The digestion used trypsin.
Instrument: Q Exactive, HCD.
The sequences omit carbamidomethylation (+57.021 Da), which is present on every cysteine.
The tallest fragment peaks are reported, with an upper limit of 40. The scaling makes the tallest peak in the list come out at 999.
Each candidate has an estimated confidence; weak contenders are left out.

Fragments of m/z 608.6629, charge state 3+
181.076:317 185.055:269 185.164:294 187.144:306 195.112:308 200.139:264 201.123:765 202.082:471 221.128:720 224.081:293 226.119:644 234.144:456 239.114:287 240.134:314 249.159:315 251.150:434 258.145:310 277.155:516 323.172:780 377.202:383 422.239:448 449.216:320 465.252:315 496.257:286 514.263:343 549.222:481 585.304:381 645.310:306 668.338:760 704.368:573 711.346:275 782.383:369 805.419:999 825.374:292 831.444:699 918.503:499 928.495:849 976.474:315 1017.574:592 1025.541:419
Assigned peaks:
195.112 → b2
200.139 → y2-H2O
201.123 → y2-NH3
323.172 → b3
422.239 → b4
585.304 → b5
668.338 → b6-H2O
711.346 → internal-PPKEQM
831.444 → y7
928.495 → y8
1025.541 → y9
Candidates, best first:
1. (+26)-APQVYTIPPPKEQMAK 40%
Neutral mass: 1822.967 Da